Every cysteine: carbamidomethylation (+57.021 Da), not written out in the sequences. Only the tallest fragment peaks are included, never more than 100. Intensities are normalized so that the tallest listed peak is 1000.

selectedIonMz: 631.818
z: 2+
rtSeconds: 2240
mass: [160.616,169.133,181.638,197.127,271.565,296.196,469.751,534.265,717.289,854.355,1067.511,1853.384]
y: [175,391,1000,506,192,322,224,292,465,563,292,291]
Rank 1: PVVLHSDHCAK, probability 90%
PTMs: only the fixed ones; Elemental formula: C54H87N17O16S; Matched intensity: 48%; Bonds covered: 4 of 10; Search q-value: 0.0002; Measured neutral mass: 1261.621 Da; Residues the ladder does not order: P1-V2, S6-K11
Matched peaks:
  169.133 a2+
  197.127 b2+
  296.196 b3+
  717.289 y6+
  854.355 y7+

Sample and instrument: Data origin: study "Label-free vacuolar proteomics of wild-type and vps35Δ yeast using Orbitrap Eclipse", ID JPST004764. Species: Saccharomyces cerevisiae. Experimental condition: strain: BY4741; material: isolated vacuoles; genotype: wild type; time: stationary phase. The digestion used trypsin. Acquired on Orbitrap Eclipse with HCD.